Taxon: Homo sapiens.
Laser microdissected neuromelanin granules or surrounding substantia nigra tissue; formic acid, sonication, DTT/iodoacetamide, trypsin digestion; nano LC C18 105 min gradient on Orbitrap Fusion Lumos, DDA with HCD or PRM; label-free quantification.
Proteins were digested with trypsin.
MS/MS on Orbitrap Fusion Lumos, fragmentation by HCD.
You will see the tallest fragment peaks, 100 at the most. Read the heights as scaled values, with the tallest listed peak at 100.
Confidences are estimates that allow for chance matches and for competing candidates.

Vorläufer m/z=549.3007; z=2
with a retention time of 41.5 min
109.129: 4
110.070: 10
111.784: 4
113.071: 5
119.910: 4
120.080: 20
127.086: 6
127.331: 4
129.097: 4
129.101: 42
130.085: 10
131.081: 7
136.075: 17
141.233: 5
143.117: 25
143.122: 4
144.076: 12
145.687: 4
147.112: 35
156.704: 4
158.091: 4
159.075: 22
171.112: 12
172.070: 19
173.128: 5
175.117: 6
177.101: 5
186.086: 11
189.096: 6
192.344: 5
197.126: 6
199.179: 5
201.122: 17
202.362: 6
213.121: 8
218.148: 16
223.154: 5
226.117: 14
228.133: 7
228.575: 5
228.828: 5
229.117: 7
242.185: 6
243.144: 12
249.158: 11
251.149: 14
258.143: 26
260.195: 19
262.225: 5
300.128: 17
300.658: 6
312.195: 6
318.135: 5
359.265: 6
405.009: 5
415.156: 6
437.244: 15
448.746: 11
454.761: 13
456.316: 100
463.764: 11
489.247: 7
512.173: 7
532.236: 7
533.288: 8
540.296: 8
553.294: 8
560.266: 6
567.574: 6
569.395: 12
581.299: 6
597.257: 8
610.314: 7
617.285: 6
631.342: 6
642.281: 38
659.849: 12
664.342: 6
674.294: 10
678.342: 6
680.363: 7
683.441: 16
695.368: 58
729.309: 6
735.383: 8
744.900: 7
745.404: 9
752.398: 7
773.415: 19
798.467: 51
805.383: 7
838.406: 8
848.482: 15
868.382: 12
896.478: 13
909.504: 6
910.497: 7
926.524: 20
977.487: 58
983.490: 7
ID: (cam)-GGQDNIPVLK
Reliability: 70%
Neutral mass: 1096.587 Da
Peaks accounted for: y1-18 129.101; y1-17 130.085; a2 144.076; y1 147.112; b2 172.070; y2-18 242.185; y2 260.195; b3 300.128; y3 359.265; b4 415.156; y8-18^2+ 454.761; y4 456.316; y8^2+ 463.764; b5-17 512.173; precursor-18^2+ 540.296; y5 569.395; b6 642.281; y6 683.441; y7 798.467; b8 838.406; y8-17 909.504; y8 926.524